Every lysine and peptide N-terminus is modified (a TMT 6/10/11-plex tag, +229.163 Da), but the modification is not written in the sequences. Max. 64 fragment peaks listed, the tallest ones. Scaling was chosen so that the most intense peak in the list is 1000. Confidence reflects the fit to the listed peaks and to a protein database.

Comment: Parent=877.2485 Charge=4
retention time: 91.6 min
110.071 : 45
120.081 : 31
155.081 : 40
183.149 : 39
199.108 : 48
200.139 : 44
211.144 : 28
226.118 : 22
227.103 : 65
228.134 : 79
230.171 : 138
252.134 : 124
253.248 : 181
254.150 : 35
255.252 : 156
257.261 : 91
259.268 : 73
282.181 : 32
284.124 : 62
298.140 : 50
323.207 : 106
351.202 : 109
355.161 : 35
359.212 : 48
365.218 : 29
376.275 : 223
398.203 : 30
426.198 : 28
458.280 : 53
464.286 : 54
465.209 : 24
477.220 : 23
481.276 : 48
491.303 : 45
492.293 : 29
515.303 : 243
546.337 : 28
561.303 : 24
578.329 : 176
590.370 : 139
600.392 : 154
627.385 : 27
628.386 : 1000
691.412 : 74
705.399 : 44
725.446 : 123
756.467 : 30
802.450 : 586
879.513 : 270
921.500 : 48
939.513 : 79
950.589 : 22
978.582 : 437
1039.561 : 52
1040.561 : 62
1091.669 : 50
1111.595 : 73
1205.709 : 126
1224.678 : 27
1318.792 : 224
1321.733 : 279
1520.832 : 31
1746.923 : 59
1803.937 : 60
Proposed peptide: EVGLPPGVLNILTGLGPEAGAPLATHPDVDK (prob. 99%)
Modified residues: only the fixed ones; Calculated monoisotopic mass: 3504.9598 Da; Share of listed intensity explained: 86%; Bond coverage: 23 of 30; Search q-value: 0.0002; Protein match: Aminoaldehyde dehydrogenase 2, peroxisomal (AMADH2, Q93YB2); Protein positions: 203-233; Species: Pisum sativum; Neutral mass: 3504.965 Da
Fragment annotation: 110.071 = H immonium | 155.081 = internal-PG | 183.149 = internal-LP-CO | 199.108 = internal-PE-CO | 200.139 = internal-LN-CO | 211.144 = internal-LP | 226.118 = internal-GAP | 227.103 = internal-PE | 228.134 = internal-LN | 230.171 = tag ion | 252.134 = internal-PPG | 254.150 = internal-PGV | 282.181 = internal-APL | 284.124 = internal-GPE | 298.140 = internal-PEA | 351.202 = internal-PPGV | 355.161 = internal-GPEA | 359.212 = b1 | 365.218 = internal-GLPP | 376.275 = y1 | 426.198 = internal-PEAGA | 458.280 = b2 | 464.286 = internal-PPGVL | 481.276 = internal-PGVLN | 491.303 = y2 | 515.303 = b3 | 578.329 = internal-PPGVLN | 590.370 = y3 | 600.392 = a4 | 628.386 = b4 | 705.399 = y4 | 725.446 = b5 | 802.450 = y5 | 879.513 = b7 | 921.500 = y6-H2O | 939.513 = y6 | 950.589 = a8 | 978.582 = b8 | 1040.561 = y7 | 1091.669 = b9 | 1111.595 = y8 | 1205.709 = b10 | 1224.678 = y9 | 1318.792 = b11 | 1321.733 = y10 | 1520.832 = y13 | 1746.923 = y15 | 1803.937 = y16

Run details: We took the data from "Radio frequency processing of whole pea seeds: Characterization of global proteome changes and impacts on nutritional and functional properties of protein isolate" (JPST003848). Sample source (organism): Lathyrus oleraceus subsp. oleraceus. Sample details: material: seed protein isolate. The peptides come from proteins digested with trypsin. For these measurements the instrument was Q Exactive.